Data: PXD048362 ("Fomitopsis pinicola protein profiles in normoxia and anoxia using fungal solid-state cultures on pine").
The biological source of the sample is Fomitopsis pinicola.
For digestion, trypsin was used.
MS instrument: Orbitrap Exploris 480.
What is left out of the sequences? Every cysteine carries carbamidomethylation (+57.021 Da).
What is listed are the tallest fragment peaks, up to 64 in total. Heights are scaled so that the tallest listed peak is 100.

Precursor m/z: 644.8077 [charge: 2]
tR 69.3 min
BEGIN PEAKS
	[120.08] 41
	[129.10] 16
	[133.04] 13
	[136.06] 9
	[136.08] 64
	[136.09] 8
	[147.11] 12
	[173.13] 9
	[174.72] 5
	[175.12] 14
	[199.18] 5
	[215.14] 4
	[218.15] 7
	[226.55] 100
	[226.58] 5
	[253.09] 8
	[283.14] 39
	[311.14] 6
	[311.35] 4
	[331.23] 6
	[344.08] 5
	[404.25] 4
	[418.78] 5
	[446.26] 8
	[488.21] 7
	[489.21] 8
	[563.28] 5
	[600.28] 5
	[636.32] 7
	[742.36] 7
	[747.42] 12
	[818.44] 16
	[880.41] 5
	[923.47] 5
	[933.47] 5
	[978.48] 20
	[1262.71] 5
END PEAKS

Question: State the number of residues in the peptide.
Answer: It contains 11 residues.

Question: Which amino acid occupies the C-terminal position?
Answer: Lysine, K.

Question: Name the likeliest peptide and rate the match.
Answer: YFCAGMLDIAK (confidence 0.99)

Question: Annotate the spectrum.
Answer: y1 = 147.11; y2 = 218.15; y3 = 331.23; y4 = 446.26; y7 = 747.42; y8 = 818.44; y9 = 978.48; y10^2 = 563.28; b2 = 311.14; y1-H2O = 129.10; a2 = 283.14; F immonium = 120.08; C(cam) immonium = 133.04; Y immonium = 136.08

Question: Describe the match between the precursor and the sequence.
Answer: The error is +1.3 ppm, given a calculated m/z of 644.8069.

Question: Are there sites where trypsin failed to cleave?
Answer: No.

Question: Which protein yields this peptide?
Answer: DIS3-like exonuclease 2 (FOMPIDRAFT_49092, S8G070, Fomitopsis schrenkii), residues 854 to 864.